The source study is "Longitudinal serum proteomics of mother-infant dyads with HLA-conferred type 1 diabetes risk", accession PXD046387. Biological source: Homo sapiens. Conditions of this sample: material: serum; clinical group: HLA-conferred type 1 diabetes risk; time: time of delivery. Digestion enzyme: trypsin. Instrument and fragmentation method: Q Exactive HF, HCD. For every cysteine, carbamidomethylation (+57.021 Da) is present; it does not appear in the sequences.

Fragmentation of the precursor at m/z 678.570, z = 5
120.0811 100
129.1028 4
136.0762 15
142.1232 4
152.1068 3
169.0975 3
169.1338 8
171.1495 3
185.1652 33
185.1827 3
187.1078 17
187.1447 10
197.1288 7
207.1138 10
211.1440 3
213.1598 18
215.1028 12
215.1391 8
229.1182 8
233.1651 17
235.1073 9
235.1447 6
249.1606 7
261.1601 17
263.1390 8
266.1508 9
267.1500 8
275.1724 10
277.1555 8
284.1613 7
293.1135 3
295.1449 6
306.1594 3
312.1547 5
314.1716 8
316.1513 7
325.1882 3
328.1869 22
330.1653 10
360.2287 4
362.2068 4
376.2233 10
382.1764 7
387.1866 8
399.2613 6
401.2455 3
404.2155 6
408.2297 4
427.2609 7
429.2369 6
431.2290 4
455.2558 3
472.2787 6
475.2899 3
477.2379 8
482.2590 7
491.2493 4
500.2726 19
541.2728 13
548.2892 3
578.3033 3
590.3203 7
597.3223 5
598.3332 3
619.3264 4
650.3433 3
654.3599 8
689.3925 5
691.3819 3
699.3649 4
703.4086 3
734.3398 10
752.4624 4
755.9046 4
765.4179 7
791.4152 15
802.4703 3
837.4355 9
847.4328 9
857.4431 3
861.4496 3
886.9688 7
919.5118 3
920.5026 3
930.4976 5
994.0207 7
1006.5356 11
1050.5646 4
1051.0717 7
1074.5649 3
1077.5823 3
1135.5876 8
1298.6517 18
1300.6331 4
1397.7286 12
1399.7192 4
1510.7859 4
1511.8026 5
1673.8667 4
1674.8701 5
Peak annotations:
ion	m/z
y3 +GAK	275.1724
y4 +E	404.2155
y5 +H	541.2728
y6 +L	654.3599
y7 +H	791.4152
y8 +K	919.5118
y9 +S	1006.5356
y10 +E	1135.5876
y11 +Y	1298.6517
y12 +V	1397.7286
y12^2	699.3649
y13 +L	1510.7859
y13^2	755.9046
y14 +Y	1673.8667
y14^2	837.4355
y15^2 +V	886.9688
y17^2 +DV	994.0207
y18^2 +L	1050.5646
b2 +LT	215.1391
b3 +D	330.1653
b4 +V	429.2369
b5 +A	500.2726
b6 +P	597.3223
b9 +VSF	930.4976
y1-H2O	129.1028
y4-NH3	387.1866
b2-H2O	197.1288
b3-H2O	312.1547
b5-H2O	482.2590
b8-H2O	765.4179
a2	187.1447
a5	472.2787
int. AP	169.0975
int. LV-CO	185.1652
int. VS	187.1078
int. SF-CO	207.1138
int. LV	213.1598
int. DV	215.1028
int. LD	229.1182
int. FL-CO	233.1651
int. SF	235.1073
int. VY-CO	235.1447
int. YL-CO	249.1606
int. FL	261.1601
int. VY	263.1390
int. PVS-H2O	266.1508
int. FF-CO	267.1500
int. YL	277.1555
int. PVS	284.1613
int. YE	293.1135
int. FF	295.1449
int. DVV	314.1716
int. TDV	316.1513
int. VLD	328.1869
int. FLV	360.2287
int. VVY	362.2068
int. VYL	376.2233
int. SFF	382.1764
int. FFL	408.2297
int. PVSF	431.2290
int. VVYL	475.2899
int. DVVY	477.2379
int. PVSFFL	691.3819
imm. F	120.0811
imm. Y	136.0762
y18^2 13C	1051.0717
y14 13C	1674.8701
Putative peptide: LTDVAPVSFFLVLDVVYLVYESKHLHEGAK
Conf.: 0.99
Runners-up: none close
Modifications: none
Molecular formula: C161H246N36O44
Calculated mass: 3387.8119 Da
Intensity explained: 83%
Backbone bonds with an ion: 21 of 29
Species: Homo sapiens
Precursor neutral mass: 3387.814 Da